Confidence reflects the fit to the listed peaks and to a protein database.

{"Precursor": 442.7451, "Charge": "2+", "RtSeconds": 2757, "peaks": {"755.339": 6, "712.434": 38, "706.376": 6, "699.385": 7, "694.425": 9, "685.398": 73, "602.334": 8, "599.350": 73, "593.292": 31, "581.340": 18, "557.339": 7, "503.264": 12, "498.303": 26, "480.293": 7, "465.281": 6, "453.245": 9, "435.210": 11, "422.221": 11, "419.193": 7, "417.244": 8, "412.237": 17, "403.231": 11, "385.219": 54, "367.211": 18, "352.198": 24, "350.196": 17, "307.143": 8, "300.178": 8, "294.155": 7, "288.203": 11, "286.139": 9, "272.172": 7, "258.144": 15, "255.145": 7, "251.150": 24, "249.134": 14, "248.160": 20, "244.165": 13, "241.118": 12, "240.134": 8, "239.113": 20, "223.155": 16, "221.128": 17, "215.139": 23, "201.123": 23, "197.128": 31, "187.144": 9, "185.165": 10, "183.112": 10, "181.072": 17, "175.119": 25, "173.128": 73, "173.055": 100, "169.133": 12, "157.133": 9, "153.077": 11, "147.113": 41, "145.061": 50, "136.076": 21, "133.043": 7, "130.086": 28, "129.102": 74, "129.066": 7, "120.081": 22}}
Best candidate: [Carbamyl]-EITIHTK (very likely)
Mods: carbamylation on the N-terminus; Calculated monoisotopic mass: 883.4763 Da; Error: -0.8 ppm; Intensity explained: 47%; Bonds covered: 6 of 6; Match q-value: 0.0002; Protein match: Podocalyxin (PODXL, O00592); Protein positions: 412-418; Protein's organism: Homo sapiens; Precursor neutral mass: 883.476 Da
Labelled peaks: 129.102 y1-H2O, 130.086 y1-NH3, 145.061 a1, 147.113 y1, 173.055 b1, 248.160 y2, 258.144 a2, 286.139 b2, 300.178 y5²⁺, 352.198 internal-TIH, 367.211 y3-H2O, 385.219 y3, 453.245 internal-TIHT, 465.281 internal-ITIH, 480.293 y4-H2O, 498.303 y4, 581.340 y5-H2O, 599.350 y5, 694.425 y6-H2O, 712.434 y6

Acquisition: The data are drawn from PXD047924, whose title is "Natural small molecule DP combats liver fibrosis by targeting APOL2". The sample under study is from Homo sapiens. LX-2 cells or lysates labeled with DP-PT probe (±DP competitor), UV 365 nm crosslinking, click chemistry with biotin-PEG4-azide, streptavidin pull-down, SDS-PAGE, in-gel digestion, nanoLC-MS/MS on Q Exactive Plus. Sample conditions: strain: LX-2; material: hepatic stellate cells (live-cell labeling); comparison: 20 µM DP-PT probe versus 20 µM DP-PT probe plus 100 µM DP. Proteolysis: trypsin. The data were collected using HCD fragmentation.